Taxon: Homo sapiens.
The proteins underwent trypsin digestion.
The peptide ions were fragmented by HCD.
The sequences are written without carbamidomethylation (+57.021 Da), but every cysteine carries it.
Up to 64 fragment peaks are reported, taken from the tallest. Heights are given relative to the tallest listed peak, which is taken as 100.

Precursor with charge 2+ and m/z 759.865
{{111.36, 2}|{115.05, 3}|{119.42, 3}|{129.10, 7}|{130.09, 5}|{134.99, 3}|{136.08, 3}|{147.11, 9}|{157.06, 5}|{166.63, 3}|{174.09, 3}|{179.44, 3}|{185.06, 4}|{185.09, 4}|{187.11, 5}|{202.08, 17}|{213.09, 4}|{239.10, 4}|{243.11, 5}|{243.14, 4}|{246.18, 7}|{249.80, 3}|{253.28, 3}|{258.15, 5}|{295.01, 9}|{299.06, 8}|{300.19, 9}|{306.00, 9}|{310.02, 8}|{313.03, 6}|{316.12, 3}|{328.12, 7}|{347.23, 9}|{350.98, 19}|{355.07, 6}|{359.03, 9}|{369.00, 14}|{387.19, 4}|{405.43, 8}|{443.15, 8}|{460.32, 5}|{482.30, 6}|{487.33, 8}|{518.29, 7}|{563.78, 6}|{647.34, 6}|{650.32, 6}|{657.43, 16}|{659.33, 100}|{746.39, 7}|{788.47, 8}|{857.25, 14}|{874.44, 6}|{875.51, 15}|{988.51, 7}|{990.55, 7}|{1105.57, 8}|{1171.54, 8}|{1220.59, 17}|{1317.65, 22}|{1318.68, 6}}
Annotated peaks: 147.11 y1, 246.18 y2, 487.33 y4, 657.43 y6, 788.47 y7, 875.51 y8, 990.55 y9, 1105.57 y10, 1220.59 y11, 1317.65 y12, 659.33 y12(2+), 202.08 b2, 129.10 y1-H2O, 130.09 y1-NH3, 650.32 y12-H2O(2+), 185.06 b2-NH3, 174.09 a2, 185.09 internal-PD-CO, 213.09 internal-PD, 328.12 internal-PDD, 443.15 internal-PDDD
Likeliest peptide: SNPDDDSMGIQIVK
Certainty: 99%
Chemical formula: C62H103N17O25S; Backbone bonds with an ion: 10 of 13; Protein's organism: Homo sapiens; Measured neutral mass: 1517.715 Da; Residues whose order the peaks leave open: S1-N2, G9-I10, Q11-I12